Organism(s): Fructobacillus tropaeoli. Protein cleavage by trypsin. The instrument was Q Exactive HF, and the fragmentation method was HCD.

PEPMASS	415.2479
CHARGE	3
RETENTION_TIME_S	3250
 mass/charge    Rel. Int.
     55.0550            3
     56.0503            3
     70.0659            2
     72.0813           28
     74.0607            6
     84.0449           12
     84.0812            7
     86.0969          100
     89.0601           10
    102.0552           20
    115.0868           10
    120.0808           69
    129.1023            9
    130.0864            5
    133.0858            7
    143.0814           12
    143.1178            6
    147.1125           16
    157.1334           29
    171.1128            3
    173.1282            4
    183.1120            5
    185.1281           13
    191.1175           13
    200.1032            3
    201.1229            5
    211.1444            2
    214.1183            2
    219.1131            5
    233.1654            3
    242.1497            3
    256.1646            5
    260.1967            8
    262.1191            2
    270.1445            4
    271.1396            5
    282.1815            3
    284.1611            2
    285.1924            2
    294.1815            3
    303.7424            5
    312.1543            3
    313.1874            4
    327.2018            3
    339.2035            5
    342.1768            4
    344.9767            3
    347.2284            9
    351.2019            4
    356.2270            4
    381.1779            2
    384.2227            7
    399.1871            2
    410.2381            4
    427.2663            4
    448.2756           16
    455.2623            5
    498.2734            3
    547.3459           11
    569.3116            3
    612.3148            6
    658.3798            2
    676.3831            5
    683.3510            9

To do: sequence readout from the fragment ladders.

The 3+ precursor ion, m/z 415.2479, has neutral mass 1242.722 Da.

y series read C-terminus first; origin at water plus a proton (19.018):
y1 147.1125: +128.0947 = K
y2 260.1967: +113.0842 = L/I
y3 347.2284: +87.0317 = S
y4 448.2756: +101.0472 = T
y5 547.3459: +99.0703 = V
y6 676.3831: +129.0372 = E
Last y ion to whole peptide (MH+): 567.35 = a stretch of undetermined residues

b series (read from the N-terminus; start 1.007, a proton):
b2 185.1281: +184.1208 = a gap, perhaps A + L/I
b3 256.1646: +71.0365 = A
b4 327.2018: +71.0372 = A
b? 455.2623: +128.0605 = a gap, perhaps Q, or A + G

Given the precursor mass, the b ion at 455.2623 and the y ion at 676.3831 break bonds that are 113.09 apart: L/I

What the steps support is [gap 184.1208]AA[gap 128.0605]LEVTSLK; they leave the rest open. Read L as L or I.

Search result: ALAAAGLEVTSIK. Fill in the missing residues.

184.1208 Da is AL, whose residues add up to 184.121.
128.0605 Da is AG, whose residues add up to 128.059.
Peptide mass: 1242.718 Da (calculated).

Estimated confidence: 0.99
Interpreted peaks: 72.0813 immonium V | 74.0607 y(1)^2 | 84.0449 immonium E-H2O | 84.0812 immonium K-NH3 | 86.0969 immonium L/I | 102.0552 immonium E | 115.0868 AA-CO internal | 129.1023 y(1)-H2O | 130.0864 y(1)-NH3 | 143.0814 AA internal | 143.1178 GL-CO internal | 147.1125 y(1) | 157.1334 a(2) | 171.1128 GL internal | 173.1282 VT-CO internal | 183.1120 VT-H2O internal | 185.1281 b(2) | 200.1032 AAG internal | 201.1229 VT internal | 214.1183 AAA internal | 242.1497 AGL internal | 256.1646 b(3) | 260.1967 y(2) | 271.1396 AAAG internal | 313.1874 AAGL internal | 327.2018 b(4) | 347.2284 y(3) | 427.2663 a(6) | 448.2756 y(4) | 455.2623 b(6) | 547.3459 y(5) | 658.3798 y(6)-H2O | 676.3831 y(6)
Likely co-fragmented peptide: FANFGFK (2+), giving 219.1131 b(2) | 294.1815 y(2) | 351.2019 y(3) | 498.2734 y(4) | 612.3148 y(5) | 683.3510 y(6)